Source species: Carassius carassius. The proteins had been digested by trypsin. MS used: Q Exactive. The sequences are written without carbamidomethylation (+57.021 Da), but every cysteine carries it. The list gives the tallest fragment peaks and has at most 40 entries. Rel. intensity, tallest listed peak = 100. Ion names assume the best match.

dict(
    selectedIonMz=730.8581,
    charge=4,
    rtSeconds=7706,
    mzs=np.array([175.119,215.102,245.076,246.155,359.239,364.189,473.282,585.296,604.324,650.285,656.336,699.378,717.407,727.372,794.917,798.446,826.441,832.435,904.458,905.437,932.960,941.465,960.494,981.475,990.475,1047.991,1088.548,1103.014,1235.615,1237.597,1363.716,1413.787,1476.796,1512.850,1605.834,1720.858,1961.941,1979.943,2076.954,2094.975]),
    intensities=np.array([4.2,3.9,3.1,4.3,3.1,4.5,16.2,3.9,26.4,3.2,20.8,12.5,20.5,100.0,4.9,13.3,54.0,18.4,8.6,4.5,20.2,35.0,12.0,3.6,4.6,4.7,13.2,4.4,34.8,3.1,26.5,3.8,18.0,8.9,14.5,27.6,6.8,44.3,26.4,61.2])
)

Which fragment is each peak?
175.119 y1, 215.102 int VD, 245.076 int DE, 246.155 y2, 359.239 y3, 364.189 b7^2+, 473.282 y4, 585.296 b5, 604.324 y5, 656.336 b6, 699.378 a7, 717.407 y6, 727.372 b7, 794.917 y13-17^2+, 798.446 a8, 826.441 b8, 832.435 y7, 904.458 y15^2+, 932.960 y16^2+, 941.465 b9, 960.494 y8, 981.475 y17-18^2+, 990.475 y17^2+, 1047.991 y18^2+, 1088.548 y9, 1235.615 y10, 1363.716 y11, 1476.796 y12, 1605.834 y13, 1720.858 y14, 1961.941 y17-18, 1979.943 y17, 2076.954 y18-18, 2094.975 y18

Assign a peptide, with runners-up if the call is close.
1. DALREAAVDN[+0.9840]GSDELKFQQDLMNIAR - 0.98

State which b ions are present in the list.
b5, b6, b7, b8 and b9.

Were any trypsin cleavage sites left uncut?
The enzyme failed to cut after R4 and K16, giving a count of 2.